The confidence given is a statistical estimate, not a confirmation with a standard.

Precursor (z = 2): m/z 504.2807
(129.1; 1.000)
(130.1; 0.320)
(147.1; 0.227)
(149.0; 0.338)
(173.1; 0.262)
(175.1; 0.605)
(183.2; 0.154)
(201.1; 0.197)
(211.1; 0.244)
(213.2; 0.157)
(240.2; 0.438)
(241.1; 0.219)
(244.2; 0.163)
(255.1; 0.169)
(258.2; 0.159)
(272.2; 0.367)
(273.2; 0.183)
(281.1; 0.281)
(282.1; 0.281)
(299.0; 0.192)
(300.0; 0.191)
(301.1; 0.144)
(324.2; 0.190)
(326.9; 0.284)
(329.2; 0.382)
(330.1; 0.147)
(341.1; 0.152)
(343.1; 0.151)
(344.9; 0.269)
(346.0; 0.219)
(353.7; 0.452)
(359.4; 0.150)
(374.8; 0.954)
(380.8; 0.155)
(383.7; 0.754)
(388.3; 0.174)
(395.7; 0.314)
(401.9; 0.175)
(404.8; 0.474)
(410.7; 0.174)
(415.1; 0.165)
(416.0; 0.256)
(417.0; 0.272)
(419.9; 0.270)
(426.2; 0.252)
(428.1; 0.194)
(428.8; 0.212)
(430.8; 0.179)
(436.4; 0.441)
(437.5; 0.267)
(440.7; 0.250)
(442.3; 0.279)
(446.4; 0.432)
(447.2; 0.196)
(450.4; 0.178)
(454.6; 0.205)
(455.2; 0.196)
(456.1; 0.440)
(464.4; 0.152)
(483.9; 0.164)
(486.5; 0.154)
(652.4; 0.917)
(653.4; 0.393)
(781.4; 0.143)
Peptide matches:
1. KEPLILS(ph)K (confidence 0.65)
2. KEPLIIS(ph)K (confidence 0.35)
The sequence fits with Ile and with Leu.
Neutral mass: 1006.547 Da
Matched peaks for the leading candidate: y1-H2O (129.1); y1 (147.1); b2-H2O (240.2); b2 (258.2); y3-H3PO4 (329.2); y4-H3PO4 (442.3); y6-H3PO4 (652.4); y5 (653.4); y7-H3PO4 (781.4)

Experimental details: The specimen is from Mus musculus. The data come from Orbitrap Fusion Lumos. Expect fragment mass errors of up to 0.5 m/z.